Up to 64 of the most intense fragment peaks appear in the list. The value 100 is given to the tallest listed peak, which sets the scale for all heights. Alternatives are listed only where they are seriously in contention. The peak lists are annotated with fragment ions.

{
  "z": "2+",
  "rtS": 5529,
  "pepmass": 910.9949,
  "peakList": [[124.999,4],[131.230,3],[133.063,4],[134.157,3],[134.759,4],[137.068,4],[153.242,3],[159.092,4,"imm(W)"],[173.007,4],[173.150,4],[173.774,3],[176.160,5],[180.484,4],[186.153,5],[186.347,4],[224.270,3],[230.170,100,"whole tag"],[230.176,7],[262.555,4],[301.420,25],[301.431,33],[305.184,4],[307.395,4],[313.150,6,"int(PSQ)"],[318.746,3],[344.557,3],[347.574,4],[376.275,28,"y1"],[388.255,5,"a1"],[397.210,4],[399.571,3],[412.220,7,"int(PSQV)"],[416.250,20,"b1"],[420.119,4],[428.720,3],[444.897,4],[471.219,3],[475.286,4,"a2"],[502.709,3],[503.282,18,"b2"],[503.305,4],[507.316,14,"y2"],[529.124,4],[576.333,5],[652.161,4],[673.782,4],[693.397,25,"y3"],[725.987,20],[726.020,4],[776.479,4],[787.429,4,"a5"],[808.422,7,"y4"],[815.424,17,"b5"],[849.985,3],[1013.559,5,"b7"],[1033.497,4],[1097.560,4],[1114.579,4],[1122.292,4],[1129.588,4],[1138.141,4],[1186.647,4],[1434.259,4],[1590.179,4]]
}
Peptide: [+229.1629]-WSPSQVVDWMK[+229.1629]
Estimated confidence: very high
PTMs: a TMT 6/10/11-plex tag on the N-terminus and a TMT 6/10/11-plex tag on K11
Molecular formula: C79[13C]8H131N17[15N]2O21S
Precursor mass error: +3.1 ppm
Matched intensity: 50%
Bonds covered: 7 of 10
Protein: Connector enhancer of kinase suppressor of ras 2 (Cnksr2, Q80YA9)
Protein positions: 11-21
Measured neutral mass: 1819.975 Da

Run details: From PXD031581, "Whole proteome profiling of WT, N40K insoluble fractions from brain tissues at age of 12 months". The material is from Mus musculus. The sample: run type: fraction series; material: hippocampus; time: 12 months of age; extract: RIPA-insoluble fraction (8 M urea, 2% SDS); tmt mix: wild type and N40K transgenic; fraction: 29. Protein digestion was performed with trypsin. Mass spectrometer: Q Exactive HF. Fragmentation method: HCD.